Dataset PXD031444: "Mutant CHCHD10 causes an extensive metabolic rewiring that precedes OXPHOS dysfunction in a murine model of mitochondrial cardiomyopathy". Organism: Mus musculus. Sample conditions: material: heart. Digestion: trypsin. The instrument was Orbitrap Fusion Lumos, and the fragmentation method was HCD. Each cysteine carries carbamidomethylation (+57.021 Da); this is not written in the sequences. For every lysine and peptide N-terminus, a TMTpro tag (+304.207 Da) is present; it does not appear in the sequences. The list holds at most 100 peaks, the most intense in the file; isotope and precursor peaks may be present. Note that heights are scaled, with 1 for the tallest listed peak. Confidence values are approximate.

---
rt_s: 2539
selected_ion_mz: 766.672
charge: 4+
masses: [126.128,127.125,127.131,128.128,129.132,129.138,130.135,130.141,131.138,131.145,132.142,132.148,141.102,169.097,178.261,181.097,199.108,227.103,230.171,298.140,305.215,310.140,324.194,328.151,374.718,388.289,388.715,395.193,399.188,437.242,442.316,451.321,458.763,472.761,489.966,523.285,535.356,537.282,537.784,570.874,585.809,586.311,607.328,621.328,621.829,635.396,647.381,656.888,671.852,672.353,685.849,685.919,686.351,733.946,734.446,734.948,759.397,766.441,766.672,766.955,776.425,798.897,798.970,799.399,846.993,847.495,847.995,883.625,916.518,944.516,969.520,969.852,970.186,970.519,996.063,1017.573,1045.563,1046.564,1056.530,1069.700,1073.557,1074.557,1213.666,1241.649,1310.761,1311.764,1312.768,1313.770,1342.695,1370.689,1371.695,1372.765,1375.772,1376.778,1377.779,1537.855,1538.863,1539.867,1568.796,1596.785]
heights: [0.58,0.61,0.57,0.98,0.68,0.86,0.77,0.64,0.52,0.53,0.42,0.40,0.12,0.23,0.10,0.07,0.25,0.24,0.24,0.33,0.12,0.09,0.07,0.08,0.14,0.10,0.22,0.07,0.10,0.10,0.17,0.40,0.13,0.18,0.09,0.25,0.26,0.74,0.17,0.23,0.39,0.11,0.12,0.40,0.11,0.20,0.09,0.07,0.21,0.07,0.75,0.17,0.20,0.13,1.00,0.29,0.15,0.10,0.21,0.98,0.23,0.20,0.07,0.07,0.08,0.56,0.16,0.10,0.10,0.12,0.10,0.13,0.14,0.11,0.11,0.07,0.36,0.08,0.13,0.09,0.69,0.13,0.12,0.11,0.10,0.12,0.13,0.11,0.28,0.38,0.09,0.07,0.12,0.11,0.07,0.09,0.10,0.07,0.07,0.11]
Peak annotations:
m/z 451.32: y1+ +K
m/z 883.63: y2+ +K
m/z 442.32: y2++
m/z 1069.70: y3+ +W
m/z 535.36: y3++
m/z 570.87: y4++ +A
m/z 635.40: y5++ +E
m/z 685.92: y6++ +T
m/z 734.45: y7++ +P
m/z 489.97: y7+++
m/z 798.97: y8++ +E
m/z 847.50: y9++ +P
m/z 996.06: y12++ +PAE
m/z 647.38: b3+ +RGE
m/z 324.19: b3++
m/z 776.43: b4+ +E
m/z 388.72: b4++
m/z 437.24: b5++ +P
m/z 944.52: b6+ +A
m/z 472.76: b6++
m/z 1073.56: b7+ +E
m/z 537.28: b7++
m/z 585.81: b8++ +P
m/z 1241.65: b9+ +A
m/z 621.33: b9++
m/z 1370.69: b10+ +E
m/z 685.85: b10++
m/z 1596.79: b12+ +PE
m/z 798.90: b12++
m/z 759.40: b4-NH3+
m/z 1056.53: b7-NH3+
m/z 916.52: a6+
m/z 1045.56: a7+
m/z 1342.70: a10+
m/z 1568.80: a12+
m/z 766.67: p++++
m/z 141.10: internal-PA-CO
m/z 169.10: internal-PA
m/z 181.10: internal-PT-H2O
m/z 199.11: internal-PT
m/z 227.10: internal-EP
m/z 298.14: internal-EPA
m/z 310.14: internal-EPT-H2O
m/z 328.15: internal-EPT
m/z 395.19: internal-PAEP
m/z 399.19: internal-PTEA
m/z 1017.57: internal-PTEAWK
m/z 305.22: tag ion
m/z 126.13: tag reporter
m/z 127.13: tag reporter
m/z 127.13: tag reporter
m/z 128.13: tag reporter
m/z 129.13: tag reporter
m/z 129.14: tag reporter
m/z 130.14: tag reporter
m/z 130.14: tag reporter
m/z 131.14: tag reporter
m/z 131.15: tag reporter
m/z 132.14: tag reporter
m/z 132.15: tag reporter
m/z 537.78: b7++ iso1
m/z 586.31: b8++ iso1
m/z 621.83: b9++ iso1
m/z 686.35: b10++ iso1
m/z 734.95: y7++ iso1
m/z 799.40: b12++ iso1
m/z 848.00: y9++ iso1
m/z 1046.56: a7+ iso1
m/z 1074.56: b7+ iso1
m/z 1371.70: b10+ iso1
Possible sequences: {"RGEEPAEPAEPEPTEAWKK": "99%"}
Modified residues: only the fixed ones
Calculated mass: 3062.6495 Da
Intensity explained: 82%
Cleavages seen: 16 of 18
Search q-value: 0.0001
Species: Mus musculus
Order not shown by the fragments: R1-E3